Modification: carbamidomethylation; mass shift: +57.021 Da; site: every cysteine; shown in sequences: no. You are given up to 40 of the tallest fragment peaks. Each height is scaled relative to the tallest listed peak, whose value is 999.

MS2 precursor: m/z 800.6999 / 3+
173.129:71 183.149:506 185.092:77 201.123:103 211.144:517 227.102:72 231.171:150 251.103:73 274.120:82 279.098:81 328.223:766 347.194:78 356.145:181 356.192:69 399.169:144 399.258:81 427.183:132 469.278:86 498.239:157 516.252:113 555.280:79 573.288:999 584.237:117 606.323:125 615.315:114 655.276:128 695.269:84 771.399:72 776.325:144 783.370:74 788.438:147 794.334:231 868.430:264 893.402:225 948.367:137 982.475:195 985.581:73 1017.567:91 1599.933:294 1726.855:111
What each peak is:
ion	m/z
y2	231.17
a2	251.10
b2	279.10
y3	328.22
y4	399.26
int. PSMTVV	615.32
b6	695.27
b7-H2O	776.33
b7	794.33
b8	893.40
Interpretation: YDPSMTVVSNASCTTNCLAPLV, 0.90
Calculated mass: 2399.0807 Da | Precursor error: -1.2 ppm | Cleavages seen: 7 of 21 | Organism: Nematostella vectensis | Observed mass: 2399.078 Da | Cleavage: one end was not made by the enzyme

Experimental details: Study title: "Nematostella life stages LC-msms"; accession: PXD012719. The sample under study is from Nematostella vectensis. Protease used: trypsin. MS instrument: Q Exactive. These are deconvoluted peaks, so an ion of higher charge, the precursor included, can appear at its 1+ m/z.